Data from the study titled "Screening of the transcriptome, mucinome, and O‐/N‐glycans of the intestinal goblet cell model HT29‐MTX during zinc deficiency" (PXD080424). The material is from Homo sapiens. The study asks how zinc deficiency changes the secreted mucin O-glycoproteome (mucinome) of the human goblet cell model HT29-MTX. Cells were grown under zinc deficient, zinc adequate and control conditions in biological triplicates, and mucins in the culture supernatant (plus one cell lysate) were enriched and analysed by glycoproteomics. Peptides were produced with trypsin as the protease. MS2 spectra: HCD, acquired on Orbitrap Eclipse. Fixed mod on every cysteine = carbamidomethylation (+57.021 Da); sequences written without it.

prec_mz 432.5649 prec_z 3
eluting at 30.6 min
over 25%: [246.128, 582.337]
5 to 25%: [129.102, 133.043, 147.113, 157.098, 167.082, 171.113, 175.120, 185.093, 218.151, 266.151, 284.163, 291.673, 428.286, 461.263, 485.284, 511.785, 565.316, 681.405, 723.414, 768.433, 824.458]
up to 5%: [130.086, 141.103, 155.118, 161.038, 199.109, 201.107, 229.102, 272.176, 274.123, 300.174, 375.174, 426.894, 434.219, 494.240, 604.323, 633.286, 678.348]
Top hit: CITPTGTHPLAK
Confidence: very strong
Mods: only the fixed ones; Formula: C56H94N16O17S; Calculated monoisotopic mass: 1294.6704 Da; Matched intensity: 32%; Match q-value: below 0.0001; Source protein: Progranulin (GRN, P28799); Protein's organism: Homo sapiens
Ion assignments: 147.113 = y1, 218.151 = y2, 428.286 = y4, 723.414 = y7, 824.458 = y8, 461.263 = y9^2+, 511.785 = y10^2+, 274.123 = b2, 375.174 = b3, 129.102 = y1-H2O, 130.086 = y1-NH3, 133.043 = a1, 246.128 = a2, 426.894 = precursor-NH3^3+, 494.240 = internal PTGTH